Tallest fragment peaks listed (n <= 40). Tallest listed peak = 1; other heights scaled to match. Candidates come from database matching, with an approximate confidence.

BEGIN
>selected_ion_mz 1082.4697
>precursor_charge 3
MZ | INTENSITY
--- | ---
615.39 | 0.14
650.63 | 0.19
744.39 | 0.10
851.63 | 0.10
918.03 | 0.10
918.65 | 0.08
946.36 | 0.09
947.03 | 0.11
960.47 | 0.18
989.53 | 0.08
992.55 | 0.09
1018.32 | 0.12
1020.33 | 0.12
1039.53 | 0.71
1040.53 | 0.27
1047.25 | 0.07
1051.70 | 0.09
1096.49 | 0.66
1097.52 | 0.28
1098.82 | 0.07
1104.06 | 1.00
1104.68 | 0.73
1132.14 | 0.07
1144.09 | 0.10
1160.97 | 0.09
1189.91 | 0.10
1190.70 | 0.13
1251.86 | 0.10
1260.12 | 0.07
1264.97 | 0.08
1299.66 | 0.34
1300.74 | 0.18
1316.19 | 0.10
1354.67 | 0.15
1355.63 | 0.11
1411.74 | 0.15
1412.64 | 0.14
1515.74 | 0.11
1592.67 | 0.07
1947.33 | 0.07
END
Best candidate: YEEPEYDIPAFGFD[Carbamidomethyl]SEPELSEEPVEDR
Reliability: speculative, 30%
Runners-up: YEEPEYDIPAFGFDSE[Carbamidomethyl]PELSEEPVEDR (speculative, 10%)
The doubt is over which residue is modified.
Fragment ions, assuming the first:
| m/z | ion |
|---|---|
| 615.39 | y5 |
| 650.63 | y11 2+ |
| 744.39 | y6 |
| 918.03 | y15 2+ |
| 946.36 | y16 2+ |
| 960.47 | y8 |
| 1020.33 | y17 2+ |
| 1039.53 | b8 |
| 1040.53 | b8 13C |
| 1047.25 | y18-NH3 2+ |
| 1104.06 | y19 2+ |
| 1160.97 | y20 2+ |
| 1251.86 | b21 2+ |
| 1299.66 | y11 |
| 1300.74 | y11 13C |
| 1316.19 | b22 2+ |
| 1354.67 | b11 |
| 1355.63 | b11 13C |
| 1411.74 | b12 |
| 1515.74 | y13 |

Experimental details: Sample from Homo sapiens. Sample conditions: strain: MDA-MB-231; material: cells; extract: avidin pulldown of biotinylated proteins. enzyme=trypsin. Note that the instrument was LTQ Orbitrap Velos. Fragment masses are of low resolution, good to about 0.5 m/z.